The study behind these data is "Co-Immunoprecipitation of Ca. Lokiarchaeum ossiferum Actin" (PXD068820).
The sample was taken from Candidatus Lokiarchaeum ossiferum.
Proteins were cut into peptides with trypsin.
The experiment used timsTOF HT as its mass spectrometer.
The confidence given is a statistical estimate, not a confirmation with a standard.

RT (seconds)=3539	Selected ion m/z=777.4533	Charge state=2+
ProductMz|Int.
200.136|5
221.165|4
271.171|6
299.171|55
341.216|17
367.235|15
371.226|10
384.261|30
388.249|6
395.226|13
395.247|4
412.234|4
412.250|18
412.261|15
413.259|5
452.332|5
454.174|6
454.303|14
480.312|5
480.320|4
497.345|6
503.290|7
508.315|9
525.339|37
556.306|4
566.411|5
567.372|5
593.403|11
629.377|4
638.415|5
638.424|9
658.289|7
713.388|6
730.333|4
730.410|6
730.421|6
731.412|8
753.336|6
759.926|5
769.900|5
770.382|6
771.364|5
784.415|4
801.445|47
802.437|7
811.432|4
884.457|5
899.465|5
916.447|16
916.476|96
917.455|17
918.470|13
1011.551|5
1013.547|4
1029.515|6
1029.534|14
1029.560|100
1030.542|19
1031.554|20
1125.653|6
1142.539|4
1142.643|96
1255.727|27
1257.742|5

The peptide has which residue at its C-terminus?
It is lysine (K).

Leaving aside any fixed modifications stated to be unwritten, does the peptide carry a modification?
Modifications to report: none.

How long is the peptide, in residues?
14 amino acid residues.

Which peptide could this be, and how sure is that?
ANLLLLDANLDQLK
P(correct): 0.99
Competing matches: none close

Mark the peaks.
y6 (730.410), y7 (801.445), y8 (916.476), y9 (1029.560), y10 (1142.643), y11 (1255.727), b3 (299.171), b5 (525.339), b6 (638.424), y3-NH3 (371.226), y6-NH3 (713.388), y7-NH3 (784.415), y9-H2O (1011.551), b4-NH3 (395.226), b5-NH3 (508.315), a5 (497.345), int. NLL (341.216), int. NLLL (454.303)

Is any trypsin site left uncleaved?
None.